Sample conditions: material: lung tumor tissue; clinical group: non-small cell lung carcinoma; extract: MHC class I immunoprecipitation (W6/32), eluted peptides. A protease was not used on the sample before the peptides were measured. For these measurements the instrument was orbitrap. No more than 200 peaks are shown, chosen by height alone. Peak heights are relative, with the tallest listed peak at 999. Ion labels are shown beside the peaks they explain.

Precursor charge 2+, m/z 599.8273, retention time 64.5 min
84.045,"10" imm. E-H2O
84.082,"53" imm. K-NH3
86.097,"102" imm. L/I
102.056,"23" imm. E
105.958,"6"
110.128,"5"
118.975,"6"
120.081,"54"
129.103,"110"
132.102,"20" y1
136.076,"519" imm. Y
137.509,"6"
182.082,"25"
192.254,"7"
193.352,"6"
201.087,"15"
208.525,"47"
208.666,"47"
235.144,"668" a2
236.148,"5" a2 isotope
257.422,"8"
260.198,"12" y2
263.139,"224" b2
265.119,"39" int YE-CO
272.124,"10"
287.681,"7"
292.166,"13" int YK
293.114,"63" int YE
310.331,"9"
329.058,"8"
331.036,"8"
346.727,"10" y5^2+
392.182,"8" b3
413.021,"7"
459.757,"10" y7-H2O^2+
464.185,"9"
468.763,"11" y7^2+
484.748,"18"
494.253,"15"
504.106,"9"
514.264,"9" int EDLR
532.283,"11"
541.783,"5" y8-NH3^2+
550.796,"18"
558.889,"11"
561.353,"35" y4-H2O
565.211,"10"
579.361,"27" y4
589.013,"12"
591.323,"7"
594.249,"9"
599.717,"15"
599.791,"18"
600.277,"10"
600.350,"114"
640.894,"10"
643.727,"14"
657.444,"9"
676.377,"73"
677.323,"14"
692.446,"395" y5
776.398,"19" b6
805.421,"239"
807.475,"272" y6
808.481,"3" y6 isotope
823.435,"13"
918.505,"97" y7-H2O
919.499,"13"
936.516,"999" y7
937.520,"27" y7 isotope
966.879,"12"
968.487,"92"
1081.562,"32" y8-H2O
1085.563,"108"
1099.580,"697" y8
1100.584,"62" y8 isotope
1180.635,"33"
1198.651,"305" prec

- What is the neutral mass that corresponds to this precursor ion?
  Taking the proton mass 1.00728 off the m/z and then multiplying by 2 gives 1197.640 Da.

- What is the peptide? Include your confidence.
  VYEDLRYKL, probability 99%

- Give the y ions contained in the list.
  y1, y2, y4, y5, y6, y7 and y8.

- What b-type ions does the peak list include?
  b2, b3 and b6.

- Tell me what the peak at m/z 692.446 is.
  You are looking at y5 at m/z 692.446, which corresponds to the last 5 residues (LRYKL), charge 1+.